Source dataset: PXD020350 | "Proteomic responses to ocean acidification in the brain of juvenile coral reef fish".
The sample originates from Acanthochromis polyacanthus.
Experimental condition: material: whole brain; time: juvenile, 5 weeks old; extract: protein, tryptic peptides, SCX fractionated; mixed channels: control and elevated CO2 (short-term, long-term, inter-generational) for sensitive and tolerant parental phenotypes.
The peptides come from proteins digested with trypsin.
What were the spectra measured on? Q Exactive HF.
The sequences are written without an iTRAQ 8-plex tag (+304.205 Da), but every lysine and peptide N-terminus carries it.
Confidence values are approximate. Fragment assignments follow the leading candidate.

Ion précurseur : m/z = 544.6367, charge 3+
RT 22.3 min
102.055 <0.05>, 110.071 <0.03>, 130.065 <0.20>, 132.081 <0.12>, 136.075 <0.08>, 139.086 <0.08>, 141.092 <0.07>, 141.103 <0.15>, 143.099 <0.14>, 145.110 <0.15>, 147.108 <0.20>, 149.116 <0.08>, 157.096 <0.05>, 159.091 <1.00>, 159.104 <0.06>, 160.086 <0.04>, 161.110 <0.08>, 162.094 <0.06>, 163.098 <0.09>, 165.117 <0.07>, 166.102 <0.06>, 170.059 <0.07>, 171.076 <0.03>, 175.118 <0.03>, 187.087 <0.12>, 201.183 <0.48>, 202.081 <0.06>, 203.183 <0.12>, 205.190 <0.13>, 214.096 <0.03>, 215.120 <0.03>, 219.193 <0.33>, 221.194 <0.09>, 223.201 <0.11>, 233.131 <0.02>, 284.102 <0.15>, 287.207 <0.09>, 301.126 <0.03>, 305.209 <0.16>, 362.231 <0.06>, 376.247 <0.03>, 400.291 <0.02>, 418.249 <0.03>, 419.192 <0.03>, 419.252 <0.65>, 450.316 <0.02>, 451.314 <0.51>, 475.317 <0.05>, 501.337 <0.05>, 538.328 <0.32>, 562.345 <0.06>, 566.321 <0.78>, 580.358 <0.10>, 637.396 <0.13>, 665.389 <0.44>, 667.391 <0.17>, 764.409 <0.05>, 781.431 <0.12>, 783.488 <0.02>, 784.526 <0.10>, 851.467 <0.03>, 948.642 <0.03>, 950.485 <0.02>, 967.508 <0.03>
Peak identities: 451.314: y1; 580.358: y2; 667.391: y3; 781.431: y4; 967.508: y5; 419.252: b1; 566.321: b2; 665.389: b3; 851.467: b4; 562.345: y2-H2O; 764.409: y4-NH3; 950.485: y5-NH3; 538.328: a2; 637.396: a3; 202.081: internal NS; 301.126: internal WN; 102.055: immonium E; 159.091: immonium W; 305.209: cleaved tag
Peptide candidates:
1. NFVWNSEK (almost certain, 99%)
Modified residues: only the fixed ones; Calculated monoisotopic mass: 1630.8929 Da; Error: -2.8 ppm; Bonds covered: 7 of 7; Protein: Sodium/potassium-transporting ATPase subunit beta (A0A3Q1G5Z4); Location: 13-20; Protein's organism: Acanthochromis polyacanthus; Neutral mass: 1630.888 Da